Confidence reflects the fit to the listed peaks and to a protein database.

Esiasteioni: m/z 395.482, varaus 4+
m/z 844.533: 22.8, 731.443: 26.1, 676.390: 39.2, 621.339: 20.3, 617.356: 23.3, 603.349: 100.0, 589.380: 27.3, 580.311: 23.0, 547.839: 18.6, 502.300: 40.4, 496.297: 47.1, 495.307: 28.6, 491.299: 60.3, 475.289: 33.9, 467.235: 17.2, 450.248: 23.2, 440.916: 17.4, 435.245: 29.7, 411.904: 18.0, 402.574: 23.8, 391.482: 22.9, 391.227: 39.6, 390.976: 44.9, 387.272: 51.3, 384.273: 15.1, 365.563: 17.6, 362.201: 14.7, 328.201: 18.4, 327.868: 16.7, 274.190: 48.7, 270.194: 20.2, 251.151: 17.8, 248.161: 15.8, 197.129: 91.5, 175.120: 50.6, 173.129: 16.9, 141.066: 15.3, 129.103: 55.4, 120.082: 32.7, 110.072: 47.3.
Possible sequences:
#1 QLNELHLKTDIVR - 99%
Formula: C69H119N21O21; Calculated mass: 1577.8889 Da; Share of listed intensity explained: 50%; Backbone bonds with an ion: 9 of 12; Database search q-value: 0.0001; Source protein: Aspartate--tRNA(Asp/Asn) ligase (aspS, A0A8S0WGA1); Residues: 578-590; Stretches of unproven order: Q1-E4
Matched peaks: {"603.349": "y5", "491.299": "y8 2+", "387.272": "y3", "175.120": "y1", "274.190": "y2", "110.072": "immonium H", "390.976": "p-H2O 4+", "502.300": "y4", "391.227": "p-NH3 4+", "731.443": "y6", "580.311": "b5-H2O", "844.533": "y7", "547.839": "y9 2+", "328.201": "a3", "251.151": "LH internal", "365.563": "y9 3+", "327.868": "y8 3+"}

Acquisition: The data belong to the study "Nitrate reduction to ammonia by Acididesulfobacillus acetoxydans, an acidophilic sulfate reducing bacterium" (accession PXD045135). The sample originates from Acididesulfobacillus acetoxydans. Protease used: trypsin. Acquired on Orbitrap Exploris 480 with HCD.